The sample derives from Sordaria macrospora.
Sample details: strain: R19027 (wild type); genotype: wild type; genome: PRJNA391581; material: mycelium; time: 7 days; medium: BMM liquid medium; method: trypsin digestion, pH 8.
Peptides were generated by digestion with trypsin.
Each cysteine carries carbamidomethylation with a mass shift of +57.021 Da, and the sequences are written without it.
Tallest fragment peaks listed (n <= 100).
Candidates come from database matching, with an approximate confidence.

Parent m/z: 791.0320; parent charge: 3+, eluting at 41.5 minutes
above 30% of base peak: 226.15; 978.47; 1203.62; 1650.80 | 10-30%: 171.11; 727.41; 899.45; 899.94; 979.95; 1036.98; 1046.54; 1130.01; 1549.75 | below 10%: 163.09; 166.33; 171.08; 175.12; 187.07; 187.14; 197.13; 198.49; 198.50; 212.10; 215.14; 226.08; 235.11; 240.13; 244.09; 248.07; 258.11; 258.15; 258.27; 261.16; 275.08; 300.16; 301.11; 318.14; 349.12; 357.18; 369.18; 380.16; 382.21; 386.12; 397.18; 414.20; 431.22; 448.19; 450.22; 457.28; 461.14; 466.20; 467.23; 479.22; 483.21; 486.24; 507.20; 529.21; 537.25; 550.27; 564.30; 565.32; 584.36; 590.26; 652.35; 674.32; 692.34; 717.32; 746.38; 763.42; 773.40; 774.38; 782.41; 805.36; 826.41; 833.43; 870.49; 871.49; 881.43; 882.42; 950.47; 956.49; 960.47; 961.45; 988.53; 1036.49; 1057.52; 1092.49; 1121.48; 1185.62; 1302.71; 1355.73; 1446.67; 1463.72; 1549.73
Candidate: IGENCFTSCVPKPGSSLSSSEK [99%]
Mods: only the fixed ones; Elemental formula: C98H159N27O37S2; Precursor mass error: -3.8 ppm; Intensity explained: 58%; Cleavages seen: 12 of 21; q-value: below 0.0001; From protein: Mitochondrial import inner membrane translocase subunit (SMACR_07077, A0A8S8ZHJ8); Organism: Sordaria macrospora; Order not shown by the fragments: I1-G2, S8-C9, P11-K12, G14-L17, S19-K22
Fragment assignments:
450.22  y4
537.25  y5
881.43  y9
978.47  y10
1203.62  y12
1302.71  y13
1549.75  y15
1650.80  y16
899.45  y17++
1036.49  y19++
171.11  b2
300.16  b3
414.20  b4
961.45  b18++
258.15  y2-H2O
960.47  y10-H2O
1185.62  y12-H2O
1092.49  y20-NH3++
397.18  b4-NH3
187.07  internal GE
197.13  internal VP
226.08  internal EN-H2O
226.15  internal PK
244.09  internal EN
248.07  internal SC
275.08  internal NC
301.11  internal GEN
349.12  internal TSC
448.19  internal TSCV
461.14  internal GENC